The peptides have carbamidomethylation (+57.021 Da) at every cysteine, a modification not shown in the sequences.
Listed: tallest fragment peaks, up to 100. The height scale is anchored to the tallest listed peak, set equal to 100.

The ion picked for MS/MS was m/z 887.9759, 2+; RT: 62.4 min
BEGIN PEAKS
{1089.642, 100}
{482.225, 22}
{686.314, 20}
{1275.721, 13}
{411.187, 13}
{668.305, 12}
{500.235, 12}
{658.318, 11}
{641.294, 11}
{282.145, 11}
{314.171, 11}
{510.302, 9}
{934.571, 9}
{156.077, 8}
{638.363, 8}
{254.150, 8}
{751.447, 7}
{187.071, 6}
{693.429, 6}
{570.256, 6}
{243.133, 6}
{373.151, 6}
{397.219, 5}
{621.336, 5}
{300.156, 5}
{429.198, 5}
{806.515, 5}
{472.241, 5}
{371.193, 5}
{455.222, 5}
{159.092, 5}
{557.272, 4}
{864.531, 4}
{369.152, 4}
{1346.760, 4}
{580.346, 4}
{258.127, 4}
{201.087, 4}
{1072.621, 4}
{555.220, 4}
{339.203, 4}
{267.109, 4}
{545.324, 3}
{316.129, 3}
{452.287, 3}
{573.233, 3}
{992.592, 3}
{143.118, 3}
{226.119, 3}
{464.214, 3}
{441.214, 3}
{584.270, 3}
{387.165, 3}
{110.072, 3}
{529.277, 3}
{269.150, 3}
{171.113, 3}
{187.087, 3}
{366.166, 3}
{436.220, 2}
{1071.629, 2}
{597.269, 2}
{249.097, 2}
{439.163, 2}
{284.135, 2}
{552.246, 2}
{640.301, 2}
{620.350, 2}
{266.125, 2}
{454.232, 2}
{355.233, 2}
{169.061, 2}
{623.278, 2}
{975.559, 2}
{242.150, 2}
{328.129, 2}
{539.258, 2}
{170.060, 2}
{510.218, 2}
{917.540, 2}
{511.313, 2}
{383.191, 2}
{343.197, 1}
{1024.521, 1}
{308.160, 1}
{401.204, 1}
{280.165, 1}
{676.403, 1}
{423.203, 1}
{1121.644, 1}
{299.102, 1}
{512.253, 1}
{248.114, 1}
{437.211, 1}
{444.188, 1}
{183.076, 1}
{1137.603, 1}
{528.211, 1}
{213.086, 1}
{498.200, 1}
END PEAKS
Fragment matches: 156.08 [y1+ +H] | 284.14 [y2+ +Q] | 397.22 [y3+ +L] | 510.30 [y4+ +L] | 638.36 [y5+ +Q] | 751.45 [y6+ +L] | 864.53 [y7+ +L] | 992.59 [y8+ +Q] | 1089.64 [y9+ +P] | 545.32 [y9++] | 1275.72 [y10+ +W] | 1346.76 [y11+ +A] | 187.07 [b2+ +EG] | 300.16 [b3+ +L] | 429.20 [b4+ +E] | 500.24 [b5+ +A] | 686.31 [b6+ +W] | 1137.60 [b10+] | 266.13 [y2-H2O+] | 267.11 [y2-NH3+] | 621.34 [y5-NH3+] | 975.56 [y8-NH3+] | 1072.62 [y9-NH3+] | 169.06 [b2-H2O+] | 282.15 [b3-H2O+] | 411.19 [b4-H2O+] | 482.23 [b5-H2O+] | 668.31 [b6-H2O+] | 401.20 [a4+] | 472.24 [a5+] | 658.32 [a6+] | 143.12 [internal-GL-CO] | 171.11 [internal-GL] | 183.08 [internal-EA-H2O] | 201.09 [internal-EA] | 226.12 [internal-PQ] | 242.15 [internal-QL] | 243.13 [internal-LE] | 314.17 [internal-LEA] | 339.20 [internal-PQL] | 355.23 [internal-QLL] | 371.19 [internal-GLEA] | 387.17 [internal-EAW] | 452.29 [internal-PQLL] | 580.35 [internal-PQLLQ] | 693.43 [internal-PQLLQL] | 110.07 [Imm-H] | 159.09 [Imm-W]
Suggested sequence: EGLEAWPQLLQLLQH
Probability correct: 0.99
PTMs: none
Molecular formula: C82H127N21O23
Calculated mass: 1773.9414 Da
Mass error: -2.3 ppm
Matched intensity: 72%
Bond coverage: 13 of 14
Observed mass: 1773.937 Da
Order taken from the database: E1-G2

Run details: Sample from Homo sapiens. Tandem mass spectra were obtained by HCD.